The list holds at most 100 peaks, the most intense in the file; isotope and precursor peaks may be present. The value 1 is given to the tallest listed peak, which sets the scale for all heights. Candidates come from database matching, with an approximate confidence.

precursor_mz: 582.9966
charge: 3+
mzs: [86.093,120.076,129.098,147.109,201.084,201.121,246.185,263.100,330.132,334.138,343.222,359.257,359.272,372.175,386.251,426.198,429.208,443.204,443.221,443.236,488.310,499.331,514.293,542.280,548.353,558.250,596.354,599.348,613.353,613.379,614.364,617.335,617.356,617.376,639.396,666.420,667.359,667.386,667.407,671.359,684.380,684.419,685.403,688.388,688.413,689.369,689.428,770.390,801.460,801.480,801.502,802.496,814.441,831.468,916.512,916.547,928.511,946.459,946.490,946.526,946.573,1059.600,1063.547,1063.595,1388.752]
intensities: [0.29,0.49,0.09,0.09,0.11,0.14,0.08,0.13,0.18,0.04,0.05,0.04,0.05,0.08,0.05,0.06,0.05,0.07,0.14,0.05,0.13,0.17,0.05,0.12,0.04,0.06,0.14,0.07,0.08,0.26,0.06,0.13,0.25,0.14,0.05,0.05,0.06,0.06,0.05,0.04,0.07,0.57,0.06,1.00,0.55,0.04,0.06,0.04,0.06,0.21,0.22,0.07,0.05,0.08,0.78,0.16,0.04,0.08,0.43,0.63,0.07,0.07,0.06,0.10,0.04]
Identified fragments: 688.388 (y6), 916.512 (y8), 684.419 (b7), 946.490 (b9), 613.379 (b6), 617.356 (y5), 801.480 (y7), 330.132 (internal AEE), 499.331 (b5), 443.221 (internal IAEE), 596.354 (b6-NH3), 488.310 (y4), 831.468 (b8), 246.185 (y2), 1059.600 (b10), 599.348 (y5-H2O), 1063.547 (y9), 667.386 (b7-NH3), 359.272 (y3), 814.441 (b8-NH3), 386.251 (b4), 671.359 (y6-NH3), 928.511 (b9-H2O)
Suggested sequence: KLSGLNAFDIAEELVK
Estimated confidence: 0.99
Modified residues: none
Chemical formula: C79H131N19O25
Error: +6.6 ppm
Backbone bonds with an ion: 11 of 15
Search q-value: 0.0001
Taxon: Homo sapiens
Neutral mass: 1745.968 Da
Residues whose order the peaks leave open: K1-G4, V15-K16

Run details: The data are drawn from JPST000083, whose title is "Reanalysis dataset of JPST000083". Sample from Homo sapiens. Sample conditions: strain: 414C2 induced pluripotent stem cell line; material: cells. The peptides result from digestion with trypsin. The data come from TripleTOF 5600.